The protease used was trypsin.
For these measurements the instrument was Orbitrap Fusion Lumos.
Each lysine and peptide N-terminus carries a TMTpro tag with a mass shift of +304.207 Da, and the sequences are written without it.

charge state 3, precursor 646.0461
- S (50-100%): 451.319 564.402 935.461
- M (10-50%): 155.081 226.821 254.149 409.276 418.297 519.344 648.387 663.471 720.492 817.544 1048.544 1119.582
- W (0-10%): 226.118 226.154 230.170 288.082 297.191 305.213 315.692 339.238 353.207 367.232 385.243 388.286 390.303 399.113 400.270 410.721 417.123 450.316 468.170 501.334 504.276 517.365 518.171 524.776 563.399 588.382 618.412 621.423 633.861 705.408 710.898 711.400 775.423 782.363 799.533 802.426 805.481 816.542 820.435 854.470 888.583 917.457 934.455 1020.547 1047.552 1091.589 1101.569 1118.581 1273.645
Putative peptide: ITQ(+0.98)GDDLAPGVLK
How sure: high, 99%
Runners-up: none found
PTMs: deamidation on Q3
Elemental formula: C74[13C]14H148N16[15N]4O27
Theoretical neutral mass: 1935.1174 Da
Mass error: -0.5 ppm
Intensity explained: 85%
Neutral mass: 1935.116 Da
Residues the ladder does not order: none
Fragment ions: internal-PG at 155.081, internal-APG at 226.118, internal-PGV at 254.149, internal-GDD at 288.082, tag ion at 305.213, internal-PGVL at 367.232, a1 at 390.303, y5^2 at 409.276, internal-Q(+0.98)GDD at 417.123, b1 at 418.297, y1 at 451.319, y7^2 at 501.334, b2 at 519.344, y2 at 564.402, b3 at 648.387, y3 at 663.471, b4 at 705.408, y4 at 720.492, b5-H2O at 802.426, y5 at 817.544, b5 at 820.435, y6 at 888.583, b6-H2O at 917.457, b6 at 935.461, a7 at 1020.547, b7 at 1048.544, a8 at 1091.589, b8-H2O at 1101.569, b8 at 1119.582, b10 at 1273.645